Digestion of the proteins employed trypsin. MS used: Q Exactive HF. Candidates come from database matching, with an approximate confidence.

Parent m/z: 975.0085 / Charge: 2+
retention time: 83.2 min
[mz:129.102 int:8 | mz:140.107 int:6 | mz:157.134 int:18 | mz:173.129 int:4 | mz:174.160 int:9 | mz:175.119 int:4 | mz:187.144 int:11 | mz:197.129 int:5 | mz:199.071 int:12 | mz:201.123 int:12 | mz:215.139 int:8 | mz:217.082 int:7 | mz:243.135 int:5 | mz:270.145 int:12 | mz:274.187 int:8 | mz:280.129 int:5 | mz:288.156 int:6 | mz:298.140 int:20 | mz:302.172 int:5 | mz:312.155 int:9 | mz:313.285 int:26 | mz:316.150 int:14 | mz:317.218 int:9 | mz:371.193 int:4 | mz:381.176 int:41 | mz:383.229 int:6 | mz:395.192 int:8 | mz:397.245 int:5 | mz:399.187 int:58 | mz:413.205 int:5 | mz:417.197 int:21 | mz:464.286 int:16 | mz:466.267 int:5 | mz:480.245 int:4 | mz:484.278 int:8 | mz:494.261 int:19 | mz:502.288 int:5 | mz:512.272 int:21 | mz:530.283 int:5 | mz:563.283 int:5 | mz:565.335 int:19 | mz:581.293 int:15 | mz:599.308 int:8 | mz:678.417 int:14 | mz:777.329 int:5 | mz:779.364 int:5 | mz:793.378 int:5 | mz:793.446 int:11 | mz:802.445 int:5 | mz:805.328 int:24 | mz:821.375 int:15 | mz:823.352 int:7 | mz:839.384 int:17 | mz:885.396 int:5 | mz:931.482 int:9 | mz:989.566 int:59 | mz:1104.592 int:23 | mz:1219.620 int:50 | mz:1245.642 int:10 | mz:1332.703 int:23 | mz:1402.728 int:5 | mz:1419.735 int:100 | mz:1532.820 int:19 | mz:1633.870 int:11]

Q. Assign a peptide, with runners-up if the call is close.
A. ESVTISLDDPVDLTFGLK
Match confidence: 99%
Other candidates: nothing close

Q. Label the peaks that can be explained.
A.
1419.735,y13
989.566,y9
399.187,b4-H2O
1219.620,y11
1332.703,y12
1104.592,y10
512.272,b5-H2O
417.197,b4
298.140,b3-H2O
1532.820,y14
565.335,y5
464.286,y4
316.150,b3
678.417,y6
199.071,b2-H2O
201.123,int VT
793.446,y7
1633.870,y15
187.144,int TI-CO
312.155,int DPV
317.218,y3
215.139,int TI
129.102,y1-H2O
599.308,b6-H2O
217.082,b2
288.156,a3
302.172,int TIS
530.283,b5
197.129,int PV
502.288,a5
173.129,int VT-CO

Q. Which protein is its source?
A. DNA sliding clamp PCNA (POL30, Q5AMN0), residues 193 to 210.

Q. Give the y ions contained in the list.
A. y3, y4, y5, y6, y7, y9, y10, y11, y12, y13, y14 and y15.